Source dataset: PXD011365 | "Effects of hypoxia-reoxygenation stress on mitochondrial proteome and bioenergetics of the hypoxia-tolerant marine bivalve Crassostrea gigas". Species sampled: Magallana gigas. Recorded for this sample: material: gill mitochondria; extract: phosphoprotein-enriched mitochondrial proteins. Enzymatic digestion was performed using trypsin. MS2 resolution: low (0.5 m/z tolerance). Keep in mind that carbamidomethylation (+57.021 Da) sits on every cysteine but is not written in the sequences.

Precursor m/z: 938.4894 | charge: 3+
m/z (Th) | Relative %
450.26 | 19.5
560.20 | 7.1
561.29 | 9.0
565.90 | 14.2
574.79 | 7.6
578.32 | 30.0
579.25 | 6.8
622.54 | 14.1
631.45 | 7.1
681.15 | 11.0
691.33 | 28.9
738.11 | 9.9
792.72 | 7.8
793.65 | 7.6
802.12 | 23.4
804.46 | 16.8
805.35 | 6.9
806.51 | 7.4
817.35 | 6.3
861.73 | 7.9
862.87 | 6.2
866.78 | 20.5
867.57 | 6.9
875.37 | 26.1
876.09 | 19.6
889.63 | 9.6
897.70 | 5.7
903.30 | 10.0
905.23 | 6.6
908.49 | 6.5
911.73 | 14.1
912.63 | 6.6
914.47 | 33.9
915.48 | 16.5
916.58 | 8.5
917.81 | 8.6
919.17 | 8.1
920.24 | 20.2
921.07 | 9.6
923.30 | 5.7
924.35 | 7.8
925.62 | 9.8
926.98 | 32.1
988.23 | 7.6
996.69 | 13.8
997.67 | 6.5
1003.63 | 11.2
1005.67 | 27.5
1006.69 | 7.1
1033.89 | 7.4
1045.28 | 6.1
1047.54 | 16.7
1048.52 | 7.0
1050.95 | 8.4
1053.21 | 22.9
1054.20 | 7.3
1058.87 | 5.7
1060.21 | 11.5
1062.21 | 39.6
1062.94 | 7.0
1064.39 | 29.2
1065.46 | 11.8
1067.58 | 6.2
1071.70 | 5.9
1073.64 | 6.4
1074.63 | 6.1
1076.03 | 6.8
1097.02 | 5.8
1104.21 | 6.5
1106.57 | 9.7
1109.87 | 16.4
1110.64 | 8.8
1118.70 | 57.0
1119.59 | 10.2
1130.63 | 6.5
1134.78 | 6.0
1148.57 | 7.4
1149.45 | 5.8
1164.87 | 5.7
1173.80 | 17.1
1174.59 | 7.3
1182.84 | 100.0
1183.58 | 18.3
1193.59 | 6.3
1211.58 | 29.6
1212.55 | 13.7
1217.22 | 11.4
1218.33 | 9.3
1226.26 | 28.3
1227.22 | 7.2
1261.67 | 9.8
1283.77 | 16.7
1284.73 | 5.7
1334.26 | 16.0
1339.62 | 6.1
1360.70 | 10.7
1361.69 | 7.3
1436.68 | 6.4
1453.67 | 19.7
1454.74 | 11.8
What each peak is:
450.26	y(4)
578.32	y(5) +Q
691.33	y(6) +L
804.46	y(7) +L
1064.39	y(9) +ME
1211.58	y(10) +F
1339.62	y(11) +Q
1453.67	y(12) +N
1104.21	y(19)++
806.51	b(7)
1047.54	b(9) +QL
1148.57	b(10) +T
574.79	b(10)++
1261.67	b(11) +L
631.45	b(11)++
1360.70	b(12) +V
681.15	b(12)++
738.11	b(13)++ +N
802.12	b(14)++ +Q
1005.67	b(17)++ +FME
1062.21	b(18)++ +L
1118.70	b(19)++ +L
1182.84	b(20)++ +Q
1226.26	b(21)++ +S
1283.77	b(22)++ +D
1334.26	b(23)++ +T
1193.59	y(10)-H2O
1436.68	y(12)-NH3
1130.63	b(10)-H2O
1053.21	b(18)-H2O++
1173.80	b(20)-H2O++
1217.22	b(21)-H2O++
579.25	y(5) isotope
805.35	y(7) isotope
1048.52	b(9) isotope
1065.46	y(9) isotope
1149.45	b(10) isotope
1212.55	y(10) isotope
1361.69	b(12) isotope
1454.74	y(12) isotope
Ranked matches:
1. VQEIHAQQLTLVNQFMELLQSDTK, probability 99%
Mods: none
Elemental formula: C123H201N33O40S
Precursor mass error: +1.2 ppm
Share of listed intensity explained: 54%
Cleavages seen: 16 of 23
Precursor neutral mass: 2812.446 Da